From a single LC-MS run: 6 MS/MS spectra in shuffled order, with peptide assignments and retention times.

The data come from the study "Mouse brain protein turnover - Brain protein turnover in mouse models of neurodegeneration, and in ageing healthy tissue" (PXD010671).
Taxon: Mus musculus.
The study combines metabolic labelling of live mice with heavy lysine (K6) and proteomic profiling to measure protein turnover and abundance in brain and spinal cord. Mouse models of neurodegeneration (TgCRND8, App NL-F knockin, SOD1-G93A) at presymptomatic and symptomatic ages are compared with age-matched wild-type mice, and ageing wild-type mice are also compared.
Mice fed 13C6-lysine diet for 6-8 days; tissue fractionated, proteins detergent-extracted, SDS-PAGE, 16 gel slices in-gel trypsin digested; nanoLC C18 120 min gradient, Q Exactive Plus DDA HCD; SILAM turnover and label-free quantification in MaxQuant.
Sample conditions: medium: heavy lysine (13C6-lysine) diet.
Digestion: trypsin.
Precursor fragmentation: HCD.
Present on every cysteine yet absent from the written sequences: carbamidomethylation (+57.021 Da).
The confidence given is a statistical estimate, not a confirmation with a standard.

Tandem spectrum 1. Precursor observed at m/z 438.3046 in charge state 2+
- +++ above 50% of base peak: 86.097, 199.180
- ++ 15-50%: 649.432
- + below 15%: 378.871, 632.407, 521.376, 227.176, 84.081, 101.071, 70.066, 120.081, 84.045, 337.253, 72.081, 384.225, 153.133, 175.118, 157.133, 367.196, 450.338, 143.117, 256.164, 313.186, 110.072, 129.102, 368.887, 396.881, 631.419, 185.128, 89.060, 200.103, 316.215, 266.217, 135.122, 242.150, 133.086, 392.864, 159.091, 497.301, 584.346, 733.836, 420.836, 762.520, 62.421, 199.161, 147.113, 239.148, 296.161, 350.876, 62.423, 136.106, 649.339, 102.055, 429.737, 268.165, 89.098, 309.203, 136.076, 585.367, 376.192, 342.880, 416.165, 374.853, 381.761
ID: LIQALALK[+6.0201] (prob. 0.99)
Fragment assignments: 84.045 = imm. Q-NH3, 86.097 = imm. L/I, 101.071 = imm. Q, 135.122 = y1-H2O+, 136.106 = y1-NH3+, 153.133 = y1+, 157.133 = internal AL-CO, 185.128 = internal AL, 199.180 = a2+, 200.103 = internal QA, 227.176 = b2+, 242.150 = internal IQ, 256.164 = internal ALA, 266.217 = y2+, 313.186 = internal IQA, 337.253 = y3+, 381.761 = y7++, 384.225 = internal QALA, 450.338 = y4+, 521.376 = y5+, 632.407 = y6-NH3+, 649.432 = y6+, 762.520 = y7+
Eluted at 45.1 min

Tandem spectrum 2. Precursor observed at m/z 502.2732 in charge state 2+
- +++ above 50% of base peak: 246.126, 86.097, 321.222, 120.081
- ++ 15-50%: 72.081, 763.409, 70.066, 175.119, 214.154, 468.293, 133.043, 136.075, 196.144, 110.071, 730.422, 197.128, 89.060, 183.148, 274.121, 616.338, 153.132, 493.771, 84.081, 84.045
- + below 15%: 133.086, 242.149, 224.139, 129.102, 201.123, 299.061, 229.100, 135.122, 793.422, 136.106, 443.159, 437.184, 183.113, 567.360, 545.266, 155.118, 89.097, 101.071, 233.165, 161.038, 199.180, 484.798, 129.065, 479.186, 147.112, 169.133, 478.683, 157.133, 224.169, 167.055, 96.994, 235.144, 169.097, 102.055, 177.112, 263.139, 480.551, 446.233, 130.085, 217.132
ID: CLYVFPAK[+6.0201] (prob. 0.99)
Fragment assignments: 70.066 = imm. P, 72.081 = imm. V, 86.097 = imm. L/I, 120.081 = imm. F, 133.043 = a1+, 135.122 = y1-H2O+, 136.075 = imm. Y, 136.106 = y1-NH3+, 153.132 = y1+, 169.097 = internal PA, 224.169 = y2+, 235.144 = internal YV-CO, 246.126 = a2+, 263.139 = internal YV, 274.121 = b2+, 321.222 = y3+, 437.184 = b3+, 468.293 = y4+, 567.360 = y5+, 730.422 = y6+
Eluted at 46.0 min

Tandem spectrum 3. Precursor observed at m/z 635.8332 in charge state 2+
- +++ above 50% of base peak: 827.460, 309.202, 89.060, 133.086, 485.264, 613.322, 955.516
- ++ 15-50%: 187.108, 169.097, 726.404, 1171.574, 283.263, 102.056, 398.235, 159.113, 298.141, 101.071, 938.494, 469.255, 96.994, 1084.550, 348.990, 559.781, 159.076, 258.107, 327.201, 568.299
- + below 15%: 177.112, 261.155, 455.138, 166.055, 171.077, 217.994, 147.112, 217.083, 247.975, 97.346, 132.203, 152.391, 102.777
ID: VSEQTLQSASSK[+6.0201] (prob. 0.99)
Fragment assignments: 101.071 = imm. Q, 102.056 = imm. E, 159.076 = internal SA, 159.113 = a2+, 169.097 = b2-H2O+, 187.108 = b2+, 217.083 = internal SE, 258.107 = internal EQ, 298.141 = b3-H2O+, 327.201 = y3+, 398.235 = y4+, 469.255 = y9-H2O++, 485.264 = y5+, 613.322 = y6+, 726.404 = y7+, 827.460 = y8+, 938.494 = y9-NH3+, 955.516 = y9+, 1084.550 = y10+, 1171.574 = y11+
Eluted at 27.0 min

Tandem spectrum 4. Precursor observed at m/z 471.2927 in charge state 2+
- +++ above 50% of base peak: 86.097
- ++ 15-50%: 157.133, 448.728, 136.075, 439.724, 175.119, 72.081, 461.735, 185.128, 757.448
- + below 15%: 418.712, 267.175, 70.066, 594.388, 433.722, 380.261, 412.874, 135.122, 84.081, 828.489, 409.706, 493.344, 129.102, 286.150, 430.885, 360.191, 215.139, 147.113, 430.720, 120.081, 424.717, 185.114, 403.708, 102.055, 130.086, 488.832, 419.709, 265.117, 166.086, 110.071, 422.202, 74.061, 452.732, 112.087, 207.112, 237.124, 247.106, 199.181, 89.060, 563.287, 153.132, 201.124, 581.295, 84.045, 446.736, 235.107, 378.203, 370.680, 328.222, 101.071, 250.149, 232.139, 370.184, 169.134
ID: LAYTLLNK[+6.0201] (prob. 0.99)
Fragment assignments: 74.061 = imm. T, 86.097 = imm. L/I, 135.122 = y1-H2O+, 136.075 = imm. Y, 153.132 = y1+, 157.133 = a2+, 185.128 = b2+, 207.112 = internal AY-CO, 215.139 = internal TL, 235.107 = internal AY, 237.124 = internal YT-CO, 247.106 = internal YT-H2O, 250.149 = y2-NH3+, 265.117 = internal YT, 267.175 = y2+, 328.222 = internal TLL, 360.191 = internal YTL-H2O, 378.203 = internal YTL, 380.261 = y3+, 493.344 = y4+, 594.388 = y5+, 757.448 = y6+, 828.489 = y7+
Eluted at 43.1 min

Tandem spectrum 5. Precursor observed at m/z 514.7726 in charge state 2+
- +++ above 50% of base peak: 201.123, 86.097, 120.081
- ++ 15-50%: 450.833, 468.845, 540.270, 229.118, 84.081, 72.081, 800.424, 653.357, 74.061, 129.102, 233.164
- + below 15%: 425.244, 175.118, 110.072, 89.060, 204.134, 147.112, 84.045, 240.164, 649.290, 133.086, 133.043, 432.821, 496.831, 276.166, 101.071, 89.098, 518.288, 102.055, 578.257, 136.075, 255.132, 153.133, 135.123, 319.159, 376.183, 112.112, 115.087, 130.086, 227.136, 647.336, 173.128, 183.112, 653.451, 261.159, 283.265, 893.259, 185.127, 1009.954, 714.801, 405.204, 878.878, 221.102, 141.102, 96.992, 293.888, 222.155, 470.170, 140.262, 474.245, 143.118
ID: DLFIDGQSK[+6.0201] (prob. 0.99)
Fragment assignments: 84.045 = imm. Q-NH3, 86.097 = imm. L/I, 101.071 = imm. Q, 120.081 = imm. F, 135.123 = y1-H2O+, 153.133 = y1+, 201.123 = a2+, 222.155 = y2-H2O+, 229.118 = b2+, 233.164 = internal LF-CO, 240.164 = y2+, 261.159 = internal LF, 376.183 = b3+, 425.244 = y4+, 540.270 = y5+, 653.357 = y6+, 800.424 = y7+
Eluted at 39.5 min

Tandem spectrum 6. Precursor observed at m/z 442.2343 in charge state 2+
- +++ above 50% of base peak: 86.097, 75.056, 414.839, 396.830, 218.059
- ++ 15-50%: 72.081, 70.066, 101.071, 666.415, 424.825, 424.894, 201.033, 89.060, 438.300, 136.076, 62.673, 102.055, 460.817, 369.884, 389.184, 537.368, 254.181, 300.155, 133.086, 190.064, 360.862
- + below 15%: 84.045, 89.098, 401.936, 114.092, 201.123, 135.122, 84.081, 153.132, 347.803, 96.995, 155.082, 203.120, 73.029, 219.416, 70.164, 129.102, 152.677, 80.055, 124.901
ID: GCEVALTK[+6.0201] (prob. 0.99)
Fragment assignments: 72.081 = imm. V, 84.045 = imm. E-H2O, 86.097 = imm. L/I, 102.055 = imm. E, 135.122 = y1-H2O+, 153.132 = y1+, 190.064 = a2+, 218.059 = b2+, 254.181 = y2+, 300.155 = internal EVA, 438.300 = y4+, 537.368 = y5+, 666.415 = y6+
Eluted at 28.3 min